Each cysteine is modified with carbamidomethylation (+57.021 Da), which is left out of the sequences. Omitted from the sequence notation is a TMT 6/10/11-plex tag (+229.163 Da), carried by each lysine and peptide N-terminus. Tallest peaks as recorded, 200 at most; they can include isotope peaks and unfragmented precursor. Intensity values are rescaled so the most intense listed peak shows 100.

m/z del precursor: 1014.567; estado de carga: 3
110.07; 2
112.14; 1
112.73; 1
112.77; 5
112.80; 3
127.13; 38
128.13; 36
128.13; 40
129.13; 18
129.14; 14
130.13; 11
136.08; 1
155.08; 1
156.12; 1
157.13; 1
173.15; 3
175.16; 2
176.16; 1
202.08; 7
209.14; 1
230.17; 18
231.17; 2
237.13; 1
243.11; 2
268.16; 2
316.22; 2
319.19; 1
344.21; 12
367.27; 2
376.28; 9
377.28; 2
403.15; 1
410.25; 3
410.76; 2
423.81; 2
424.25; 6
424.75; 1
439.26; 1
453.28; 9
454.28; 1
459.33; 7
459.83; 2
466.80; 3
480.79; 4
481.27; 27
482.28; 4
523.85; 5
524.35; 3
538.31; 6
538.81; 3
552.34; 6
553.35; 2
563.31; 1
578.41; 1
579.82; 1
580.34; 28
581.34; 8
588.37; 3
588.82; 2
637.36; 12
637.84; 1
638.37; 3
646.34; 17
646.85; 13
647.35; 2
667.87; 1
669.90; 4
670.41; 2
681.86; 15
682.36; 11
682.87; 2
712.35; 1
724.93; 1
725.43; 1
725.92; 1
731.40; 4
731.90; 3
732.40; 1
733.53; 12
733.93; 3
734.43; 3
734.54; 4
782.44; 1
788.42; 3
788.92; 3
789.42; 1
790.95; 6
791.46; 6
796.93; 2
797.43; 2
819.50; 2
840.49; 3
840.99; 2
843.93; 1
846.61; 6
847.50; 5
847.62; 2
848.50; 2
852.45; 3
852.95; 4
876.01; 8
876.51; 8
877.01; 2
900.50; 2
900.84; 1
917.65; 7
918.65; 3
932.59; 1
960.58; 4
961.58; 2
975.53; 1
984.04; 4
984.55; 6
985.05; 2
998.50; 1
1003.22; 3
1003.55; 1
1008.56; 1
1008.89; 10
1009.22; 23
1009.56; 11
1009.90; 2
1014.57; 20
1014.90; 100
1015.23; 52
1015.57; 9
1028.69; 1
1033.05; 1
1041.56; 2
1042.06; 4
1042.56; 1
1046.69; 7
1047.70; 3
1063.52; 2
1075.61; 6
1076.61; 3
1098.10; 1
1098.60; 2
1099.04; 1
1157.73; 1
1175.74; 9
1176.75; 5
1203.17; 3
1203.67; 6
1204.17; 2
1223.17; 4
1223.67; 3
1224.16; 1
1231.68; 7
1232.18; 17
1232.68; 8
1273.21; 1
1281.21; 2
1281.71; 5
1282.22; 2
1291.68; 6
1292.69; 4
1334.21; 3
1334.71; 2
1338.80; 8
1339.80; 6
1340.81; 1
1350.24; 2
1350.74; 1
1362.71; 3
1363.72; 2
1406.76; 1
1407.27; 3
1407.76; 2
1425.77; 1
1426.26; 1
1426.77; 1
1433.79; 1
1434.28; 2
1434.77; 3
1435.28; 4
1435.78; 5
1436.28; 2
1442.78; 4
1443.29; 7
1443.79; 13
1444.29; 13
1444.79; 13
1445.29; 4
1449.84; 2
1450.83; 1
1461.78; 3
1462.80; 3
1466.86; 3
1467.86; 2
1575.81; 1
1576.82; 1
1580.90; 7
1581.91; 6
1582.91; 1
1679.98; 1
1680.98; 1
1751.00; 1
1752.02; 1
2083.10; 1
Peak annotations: 128.13: tag reporter; 127.13: tag reporter; 128.13: tag reporter; 580.34: b3; 481.27: b2; 1009.22: precursor-NH3^3 M+1; 1014.57: precursor^3; 230.17: intact tag; 129.13: tag reporter; 1232.18: y18^2 M+1; 646.34: b10^2; 681.86: b11^2; 129.14: tag reporter; 646.85: b10^2 M+1; 344.21: b1; 637.36: b4; 733.53: y2; 130.13: tag reporter; 1009.56: precursor-NH3^3 M+2; 682.36: b11^2 M+1; 1008.89: precursor-NH3^3; 376.28: y1; 453.28: a2; 1175.74: y6; 876.51: y11^2 M+1; 1338.80: y7; 876.01: y11^2; 581.34: b3 M+1; 1232.68: y18^2 M+2; 917.65: y4; 1046.69: y5; 1580.90: y9; 459.33: y4^2; 1231.68: y18^2; 1075.61: b8; 552.34: a3; 790.95: y9^2; 846.61: y3; 791.46: y9^2 M+1; 1203.67: y17^2 M+1; 538.31: b8^2; 1581.91: y9 M+1; 984.55: y13^2 M+1; 1339.80: y7 M+1; 424.25: b6^2; 1291.68: b10; 523.85: y5^2; 1281.71: y19^2 M+1; 1176.75: y6 M+1; 847.50: b6; 482.28: b2 M+1; 984.04: y13^2; 669.90: y7^2; 1223.17: y18-NH3^2; 960.58: b7; 731.40: b12^2; 1292.69: b10 M+1; 852.95: b14^2 M+1; 480.79: b7^2; 1042.06: y14^2 M+1; 734.54: y2 M+1; 1076.61: b8 M+1; 788.92: b13^2 M+1; 734.43: y8^2 M+1; 1047.70: y5 M+1; 852.45: b14^2; 538.81: b8^2 M+1; 638.37: b4 M+1; 1461.78: b12; 1223.67: y18-NH3^2 M+1; 788.42: b13^2; 731.90: b12^2 M+1; 840.49: y10^2; 1203.17: y17^2; 1466.86: y8; 1362.71: b11; 733.93: y8^2; 1462.80: b12 M+1; 524.35: y5^2 M+1; 588.37: y6^2; 918.65: y4 M+1; 847.62: y3 M+1; 1098.60: y15^2 M+1; 670.41: y7^2 M+1; 647.35: b10^2 M+2; 110.07: immonium H; 268.16: int GPL; 877.01: y11^2 M+2; 840.99: y10^2 M+1; 961.58: b7 M+1; 1204.17: y17^2 M+2; 1041.56: y14^2; 1363.72: b11 M+1; 367.27: y2^2; 819.50: a6; 459.83: y4^2 M+1; 1281.21: y19^2; 243.11: int NQ; 1449.84: y8-NH3; 423.81: y3^2; 682.87: b11^2 M+2; 1282.22: y19^2 M+2; 1467.86: y8 M+1; 1009.90: precursor-NH3^3 M+3; 985.05: y13^2 M+2; 316.22: a1; 231.17: intact tag M+1; 848.50: b6 M+1; 377.28: y1 M+1; 553.35: a3 M+1; 209.14: int HV-CO; 1582.91: y9 M+2; 732.40: b12^2 M+2; 1042.56: y14^2 M+2; 1098.10: y15^2; 1008.56: precursor-H2O^3; 843.93: b14-NH3^2; 1751.00: y11; 155.08: int GP; 1340.81: y7 M+2; 725.43: y8-NH3^2; 424.75: b6^2 M+1; 1433.79: a12; 563.31: b3-NH3; 579.82: b9-H2O^2; 136.08: immonium Y; 724.93: y8-H2O^2; 789.42: b13^2 M+2; 782.44: y9-NH3^2; 319.19: b4^2; 975.53: y13-NH3^2; 237.13: int HV; 1028.69: y5-H2O; 1157.73: y6-H2O; 1224.16: y18-NH3^2 M+2; 403.15: int DTDA; 1680.98: y10 M+1; 932.59: a7; 1450.83: y8-NH3 M+1; 439.26: int PLID; 725.92: y8-NH3^2 M+1; 1679.98: y10; 454.28: a2 M+1; 998.50: b16^2; 1033.05: y14-NH3^2
Possible sequences:
- NHVGPLIDTDAVNQYEEAIKK | 0.99
Chemical formula: C127[13C]12H224N31[15N]3O41 | Neutral mass: 3040.679 Da | Order not shown by the fragments: P5-L6, T9-D10

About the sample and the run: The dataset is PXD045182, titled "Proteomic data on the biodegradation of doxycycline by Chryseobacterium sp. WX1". Origin (species): Chryseobacterium sp. P567. Peptides were produced with trypsin as the protease. Precursors were fragmented using HCD; instrument: Orbitrap Exploris 480.